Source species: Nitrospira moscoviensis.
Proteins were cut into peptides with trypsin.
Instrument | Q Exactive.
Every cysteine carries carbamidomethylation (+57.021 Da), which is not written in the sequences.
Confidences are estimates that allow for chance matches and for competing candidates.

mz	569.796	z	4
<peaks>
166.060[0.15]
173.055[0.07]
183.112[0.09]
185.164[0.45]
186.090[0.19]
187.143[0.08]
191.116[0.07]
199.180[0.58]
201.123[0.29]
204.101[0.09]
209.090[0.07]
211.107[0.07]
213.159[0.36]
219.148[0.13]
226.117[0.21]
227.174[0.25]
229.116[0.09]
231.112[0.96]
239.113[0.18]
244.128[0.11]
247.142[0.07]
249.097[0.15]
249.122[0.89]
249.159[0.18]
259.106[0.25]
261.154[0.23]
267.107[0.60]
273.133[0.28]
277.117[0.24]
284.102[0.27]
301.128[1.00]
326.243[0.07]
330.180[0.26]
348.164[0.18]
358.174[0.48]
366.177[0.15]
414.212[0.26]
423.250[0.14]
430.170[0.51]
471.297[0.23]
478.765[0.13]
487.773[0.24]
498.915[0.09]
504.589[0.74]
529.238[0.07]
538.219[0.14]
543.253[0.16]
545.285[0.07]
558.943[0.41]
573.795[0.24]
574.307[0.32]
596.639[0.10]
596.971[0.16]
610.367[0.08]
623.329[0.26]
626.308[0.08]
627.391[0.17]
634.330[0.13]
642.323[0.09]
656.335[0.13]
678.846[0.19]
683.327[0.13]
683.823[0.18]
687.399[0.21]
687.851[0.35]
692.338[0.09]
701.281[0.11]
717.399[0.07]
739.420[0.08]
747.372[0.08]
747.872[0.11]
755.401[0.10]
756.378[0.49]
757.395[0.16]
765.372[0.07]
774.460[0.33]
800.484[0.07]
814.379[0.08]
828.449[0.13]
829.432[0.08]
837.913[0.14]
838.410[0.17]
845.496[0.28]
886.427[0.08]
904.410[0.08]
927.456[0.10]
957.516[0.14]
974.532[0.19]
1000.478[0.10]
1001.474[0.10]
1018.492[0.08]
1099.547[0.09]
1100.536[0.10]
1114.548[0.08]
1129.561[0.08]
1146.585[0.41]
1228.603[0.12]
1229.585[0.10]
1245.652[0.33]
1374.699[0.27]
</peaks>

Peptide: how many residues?
It contains 19 residues.

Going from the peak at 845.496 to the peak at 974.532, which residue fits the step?
Gap 129.036: glutamate (E), residue mass 129.043.

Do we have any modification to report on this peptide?
No, nothing to report.

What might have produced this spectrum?
EFVLIYHEVGDEAFRPLNK
Est. probability: 99%
Alternative assignments: n/a

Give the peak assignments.
301.13,int. YH
249.12,a2
504.59,y13+++
267.11,int. HE
199.18,int. LI-CO
430.17,int. YHE
756.38,y13++
358.17,b3-H2O
185.16,int. VL-CO
1146.59,y10
558.94,y14+++
213.16,int. VL
687.85,y12++
774.46,y6
1245.65,y11
201.12,int. EV-CO
845.50,y7
273.13,int. YH-CO
1374.70,y12
414.21,int. IYH
623.33,y11++
259.11,b2-H2O
227.17,int. LI
487.77,y8++
277.12,b2
573.80,y10++
261.15,y2
678.85,y12-H2O++
974.53,y8
348.16,int. HEV-H2O
239.11,int. HE-CO
838.41,y14++ iso1
627.39,y5
543.25,int. IYHE
596.97,y15+++ iso1
366.18,int. HEV
249.10,int. HE-H2O
837.91,y14++
423.25,y7++
957.52,y8-NH3
478.77,y8-H2O++
219.15,int. FV-CO
634.33,y16+++
747.87,y13-NH3++
244.13,y2-NH3
596.64,y15+++
229.12,int. EV
610.37,y5-NH3
1129.56,y10-NH3
747.37,y13-H2O++
529.24,int. YHEV
247.14,int. FV
211.11,int. EV-H2O
173.06,int. GD
326.24,int. VLI
545.29,y9++

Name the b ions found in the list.
b2.

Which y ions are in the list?
y2, y5, y6, y7, y8, y9, y10, y11, y12, y13, y14, y15 and y16.

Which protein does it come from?
Plastocyanin-like domain-containing protein (NITMOv2_3660, A0A0K2GHG0), residues 337 to 355.

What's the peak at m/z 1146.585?
Assignment for m/z 1146.585: y10, i.e. the last 10 residues (GDEAFRPLNK), charge 1+.